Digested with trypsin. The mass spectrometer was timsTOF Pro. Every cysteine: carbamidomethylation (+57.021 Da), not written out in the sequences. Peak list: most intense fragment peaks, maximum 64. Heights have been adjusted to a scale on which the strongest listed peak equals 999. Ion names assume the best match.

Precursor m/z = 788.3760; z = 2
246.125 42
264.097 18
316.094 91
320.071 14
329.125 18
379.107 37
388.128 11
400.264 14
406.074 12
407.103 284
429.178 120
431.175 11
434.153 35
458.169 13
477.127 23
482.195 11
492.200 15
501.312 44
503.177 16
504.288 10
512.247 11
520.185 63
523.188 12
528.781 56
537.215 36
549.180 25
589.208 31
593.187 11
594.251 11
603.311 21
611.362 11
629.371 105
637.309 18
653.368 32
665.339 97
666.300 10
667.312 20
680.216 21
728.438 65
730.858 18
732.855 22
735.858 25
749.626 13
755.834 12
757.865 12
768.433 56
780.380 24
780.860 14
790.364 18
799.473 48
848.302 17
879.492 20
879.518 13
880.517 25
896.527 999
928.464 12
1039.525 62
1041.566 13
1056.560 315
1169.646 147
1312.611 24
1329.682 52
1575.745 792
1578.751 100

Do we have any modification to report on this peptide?
The answer is no.

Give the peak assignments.
internal-CPA 329.125, a3 379.107, y3 400.264, b3 407.103, internal-CLC 434.153, y4 501.312, b4 520.185, y9++ 528.781, y5-H2O 611.362, y5 629.371, internal-PAVQTR 653.368, y11++ 665.339, b5 680.216, y6 728.438, y12++ 730.858, y7 799.473, b7 848.302, y8-NH3 879.492, y8 896.527, y9-NH3 1039.525, y9 1056.560, y10 1169.646, precursor 1575.745

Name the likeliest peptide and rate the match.
* DMCLCPAVQTRPK: confident

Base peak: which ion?
m/z 896.527 = y8; the last 8 residues (PAVQTRPK), charge 1+.